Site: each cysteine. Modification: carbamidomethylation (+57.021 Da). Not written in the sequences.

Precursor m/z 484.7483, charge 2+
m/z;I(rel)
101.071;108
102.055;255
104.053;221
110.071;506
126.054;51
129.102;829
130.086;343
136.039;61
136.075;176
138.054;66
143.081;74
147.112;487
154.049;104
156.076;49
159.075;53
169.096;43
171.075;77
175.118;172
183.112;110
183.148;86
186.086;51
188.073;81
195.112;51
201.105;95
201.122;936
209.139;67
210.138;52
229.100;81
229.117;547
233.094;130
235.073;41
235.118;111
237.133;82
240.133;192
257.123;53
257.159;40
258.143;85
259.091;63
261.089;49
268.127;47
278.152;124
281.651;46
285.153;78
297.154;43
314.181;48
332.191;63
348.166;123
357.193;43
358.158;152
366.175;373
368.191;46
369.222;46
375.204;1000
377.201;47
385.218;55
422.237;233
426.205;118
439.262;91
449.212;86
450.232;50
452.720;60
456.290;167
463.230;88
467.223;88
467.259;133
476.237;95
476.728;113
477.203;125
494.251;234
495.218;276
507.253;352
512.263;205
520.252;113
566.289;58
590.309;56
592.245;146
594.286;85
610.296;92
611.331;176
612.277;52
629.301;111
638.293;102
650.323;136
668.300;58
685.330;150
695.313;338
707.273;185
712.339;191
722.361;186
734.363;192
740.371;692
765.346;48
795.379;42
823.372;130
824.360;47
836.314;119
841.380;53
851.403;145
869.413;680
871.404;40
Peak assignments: {"y1+": 147.112, "y2+": 278.152, "y3+": 375.204, "y4+": 512.263, "y5+": 611.331, "y6+": 740.371, "y7+": 869.413, "b2+": 229.117, "b3+": 358.158, "b5+": 594.286, "y1-H2O+": 129.102, "y1-NH3+": 130.086, "y3-H2O+": 357.193, "y4-H2O+": 494.251, "y6-H2O+": 722.361, "y7-H2O+": 851.403, "y7-H2O++": 426.205, "a2+": 201.122, "a5+": 566.289, "internal PM-CO": 201.105, "internal VH-CO": 209.139, "internal PM": 229.100, "internal HP": 235.118, "internal VH": 237.133, "internal EE": 259.091, "internal EVH-H2O": 348.166, "internal EVH": 366.175, "internal EVHP": 463.230, "internal EEVH": 495.218, "imm E": 102.055, "imm M": 104.053, "imm H": 110.071}
Suggested sequence: VEEVHPMK, probability 0.99
Elemental formula: C42H69N11O13S; Theoretical neutral mass: 967.4797 Da; Error: +2.4 ppm; Intensity explained: 59%; Backbone bonds with an ion: 7 of 7; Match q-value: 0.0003

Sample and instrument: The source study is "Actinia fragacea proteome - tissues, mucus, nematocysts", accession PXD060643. The sample originates from Actinia fragacea. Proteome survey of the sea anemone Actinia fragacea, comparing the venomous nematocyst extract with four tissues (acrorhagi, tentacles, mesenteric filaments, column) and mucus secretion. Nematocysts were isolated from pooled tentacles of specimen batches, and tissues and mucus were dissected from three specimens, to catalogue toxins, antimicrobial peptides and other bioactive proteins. Experimental condition: extract: SDT buffer protein extract, trypsin digest. Peptides were generated by digestion with trypsin. Spectra were acquired on Q Exactive HF.